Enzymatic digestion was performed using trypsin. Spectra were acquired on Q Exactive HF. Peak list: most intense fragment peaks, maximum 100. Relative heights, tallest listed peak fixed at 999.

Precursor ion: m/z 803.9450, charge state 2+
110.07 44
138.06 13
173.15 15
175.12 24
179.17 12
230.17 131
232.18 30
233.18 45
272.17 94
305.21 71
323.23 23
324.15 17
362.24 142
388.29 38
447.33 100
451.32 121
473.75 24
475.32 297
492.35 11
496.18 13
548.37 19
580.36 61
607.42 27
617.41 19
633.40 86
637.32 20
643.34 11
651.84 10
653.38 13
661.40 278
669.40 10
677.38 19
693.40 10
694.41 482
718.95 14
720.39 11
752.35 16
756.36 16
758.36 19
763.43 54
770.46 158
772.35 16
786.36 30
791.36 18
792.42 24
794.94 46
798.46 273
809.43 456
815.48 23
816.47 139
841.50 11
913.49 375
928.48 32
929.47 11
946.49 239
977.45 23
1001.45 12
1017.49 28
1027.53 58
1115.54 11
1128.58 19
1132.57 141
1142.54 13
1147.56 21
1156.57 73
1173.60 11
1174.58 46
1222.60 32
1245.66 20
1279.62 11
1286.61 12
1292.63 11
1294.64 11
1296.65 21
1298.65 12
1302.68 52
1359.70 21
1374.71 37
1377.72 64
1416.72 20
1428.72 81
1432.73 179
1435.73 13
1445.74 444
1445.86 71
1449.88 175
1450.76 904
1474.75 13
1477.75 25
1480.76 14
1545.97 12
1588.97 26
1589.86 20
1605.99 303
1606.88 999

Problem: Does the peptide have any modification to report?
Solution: Yes. What should be reported: a TMTpro tag on the N-terminus, deamidation on N5 and a TMTpro tag on K8.

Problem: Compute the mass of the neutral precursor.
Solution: Mass (neutral) 1605.875 Da, computed as (m/z − 1.00728) × 2.

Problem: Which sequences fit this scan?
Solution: (tmtpro)-GIWHN(deam)NEK(tmtpro)
Probability correct: 99%
Other contenders: n/a

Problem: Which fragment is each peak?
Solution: imm H = 110.07, whole tag = 305.21, internal WH = 324.15, b1 = 362.24, a2 = 447.33, y1 = 451.32, y5^2 = 473.75, b2 = 475.32, internal HN(deam)NE = 496.18, y2 = 580.36, a3 = 633.40, b3 = 661.40, y3-NH3 = 677.38, y3 = 694.41, a4 = 770.46, precursor-H2O^2 = 794.94, b4 = 798.46, y4 = 809.43, b5 = 913.49, y5-H2O = 928.48, y5-NH3 = 929.47, y5 = 946.49, b6 = 1027.53, y6-NH3 = 1115.54, a7 = 1128.58, y6 = 1132.57, b7 = 1156.57, y7 = 1245.66, precursor = 1606.88